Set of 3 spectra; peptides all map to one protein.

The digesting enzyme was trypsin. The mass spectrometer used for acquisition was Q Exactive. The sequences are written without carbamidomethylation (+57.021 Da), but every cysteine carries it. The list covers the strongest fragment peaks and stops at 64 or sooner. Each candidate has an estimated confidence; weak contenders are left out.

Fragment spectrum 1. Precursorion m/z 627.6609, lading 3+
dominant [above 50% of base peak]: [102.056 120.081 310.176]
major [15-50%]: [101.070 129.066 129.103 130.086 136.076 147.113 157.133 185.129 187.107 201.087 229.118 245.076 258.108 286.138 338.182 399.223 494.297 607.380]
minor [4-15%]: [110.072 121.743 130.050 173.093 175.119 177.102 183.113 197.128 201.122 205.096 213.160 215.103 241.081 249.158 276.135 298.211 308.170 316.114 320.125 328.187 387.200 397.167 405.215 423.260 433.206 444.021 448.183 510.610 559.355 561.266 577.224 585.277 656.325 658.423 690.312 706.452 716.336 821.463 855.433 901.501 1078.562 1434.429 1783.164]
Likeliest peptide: IDGFQELGAEDVLAIYK, probability 99%
Marked peaks: Q immonium = 101.07 | E immonium = 102.06 | F immonium = 120.08 | int. GA = 129.07 | y1-H2O = 129.10 | y1-NH3 = 130.09 | Y immonium = 136.08 | y1 = 147.11 | int. LA-CO = 157.13 | int. AE-CO = 173.09 | int. GF-CO = 177.10 | int. LA = 185.13 | int. DV-CO = 187.11 | int. AE = 201.09 | a2 = 201.12 | int. GF = 205.10 | int. VL = 213.16 | int. DV = 215.10 | b2 = 229.12 | int. ED = 245.08 | int. QE = 258.11 | int. FQ = 276.14 | b3 = 286.14 | int. LAI = 298.21 | y2 = 310.18 | int. AED = 316.11 | int. DGF = 320.13 | int. DVL = 328.19 | int. DVLA = 399.22 | a4 = 405.22 | y3 = 423.26 | b4 = 433.21 | int. DGFQ = 448.18 | y4 = 494.30 | b5 = 561.27 | y5 = 607.38 | b6 = 690.31 | y6 = 706.45

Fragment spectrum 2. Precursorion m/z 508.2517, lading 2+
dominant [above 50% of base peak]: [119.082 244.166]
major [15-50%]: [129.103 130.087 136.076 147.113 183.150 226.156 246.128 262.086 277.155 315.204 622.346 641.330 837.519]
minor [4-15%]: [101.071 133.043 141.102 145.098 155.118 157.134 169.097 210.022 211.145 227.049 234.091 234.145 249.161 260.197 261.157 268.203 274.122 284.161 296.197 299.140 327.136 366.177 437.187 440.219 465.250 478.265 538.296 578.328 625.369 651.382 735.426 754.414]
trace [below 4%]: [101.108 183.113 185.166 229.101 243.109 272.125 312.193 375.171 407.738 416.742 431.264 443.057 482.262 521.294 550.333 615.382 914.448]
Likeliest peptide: TCIYYAPK, probability 99%
Marked peaks: K immonium = 101.11 | y1-H2O = 129.10 | y1-NH3 = 130.09 | C(cam) immonium = 133.04 | Y immonium = 136.08 | y1 = 147.11 | y2-H2O = 226.16 | a2 = 234.09 | y2 = 244.17 | b2 = 262.09 | y3 = 315.20 | b3 = 375.17 | int. CIY = 437.19 | int. IYY = 440.22 | y4 = 478.27 | y5 = 641.33 | y6 = 754.41 | y7 = 914.45

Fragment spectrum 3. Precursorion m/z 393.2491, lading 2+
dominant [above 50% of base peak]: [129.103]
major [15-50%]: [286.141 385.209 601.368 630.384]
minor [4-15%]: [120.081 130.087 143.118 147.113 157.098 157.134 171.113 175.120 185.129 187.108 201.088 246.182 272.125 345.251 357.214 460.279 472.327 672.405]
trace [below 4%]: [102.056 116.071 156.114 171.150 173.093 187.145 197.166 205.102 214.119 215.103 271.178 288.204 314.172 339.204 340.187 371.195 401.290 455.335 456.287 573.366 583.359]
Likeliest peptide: LAEAILR, probability 99%
Marked peaks: E immonium = 102.06 | a2 = 157.13 | y1 = 175.12 | b2 = 185.13 | y2-NH3 = 271.18 | int. AEA = 272.13 | y2 = 288.20 | b3 = 314.17 | a4 = 357.21 | b4 = 385.21 | y3 = 401.29 | y4 = 472.33 | y5-H2O = 583.36 | y5 = 601.37 | y6 = 672.41
Probable co-eluting peptide: GVGLDVVK, 2+, precursor 393.74. Ions: y1 = 147.11 | b2 = 157.10 | b3 = 214.12 | y2 = 246.18 | y3 = 345.25 | y4 = 460.28 | y5 = 573.37 | y6 = 630.38

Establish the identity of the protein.
Iron-containing alcohol dehydrogenase (bdhA, A0A0B7GZQ6, Treponema phagedenis).

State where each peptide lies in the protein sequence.
LAEAILR (216-222), TCIYYAPK (223-230), IDGFQELGAEDVLAIYK (369-385).

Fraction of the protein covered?
32 of its 388 residues (8%).